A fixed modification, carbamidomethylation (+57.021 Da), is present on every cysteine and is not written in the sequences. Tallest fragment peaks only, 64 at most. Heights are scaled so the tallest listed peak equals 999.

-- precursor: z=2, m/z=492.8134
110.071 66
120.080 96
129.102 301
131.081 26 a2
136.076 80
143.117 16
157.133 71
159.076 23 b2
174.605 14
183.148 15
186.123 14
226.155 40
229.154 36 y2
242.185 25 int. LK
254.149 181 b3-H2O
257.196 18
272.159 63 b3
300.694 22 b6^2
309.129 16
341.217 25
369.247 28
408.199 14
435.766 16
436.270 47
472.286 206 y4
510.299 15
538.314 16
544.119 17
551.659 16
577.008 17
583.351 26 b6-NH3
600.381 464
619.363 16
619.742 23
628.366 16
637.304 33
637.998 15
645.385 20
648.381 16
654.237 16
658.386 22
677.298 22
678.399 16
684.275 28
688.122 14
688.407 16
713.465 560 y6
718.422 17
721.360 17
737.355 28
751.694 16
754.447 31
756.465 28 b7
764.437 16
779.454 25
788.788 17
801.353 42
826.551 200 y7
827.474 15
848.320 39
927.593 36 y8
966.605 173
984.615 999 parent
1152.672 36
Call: GTILKSRPL [0.99]
PTMs: none; Molecular formula: C44H81N13O12; Calculated mass: 983.6128 Da; Precursor error: -0.5 ppm; Cleavages seen: 6 of 8; Protein match: Paraspeckle component 1 (PSPC1, Q8WXF1); Protein positions: 139-147; Measured neutral mass: 983.612 Da

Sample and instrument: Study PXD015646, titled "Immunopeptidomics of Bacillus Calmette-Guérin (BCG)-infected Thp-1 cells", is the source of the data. Experimental condition: organism: Homo sapiens infected with Mycobacterium bovis BCG; strain: THP-1; material: macrophage-like cells (PMA-differentiated); treatment: infection with BCG-GFP; extract: HLA class I-bound peptides (W6/32 immunoprecipitation); fraction: pooled even HPLC fractions. Prep note: protease digestion skipped. Acquisition was done on Orbitrap Fusion Lumos.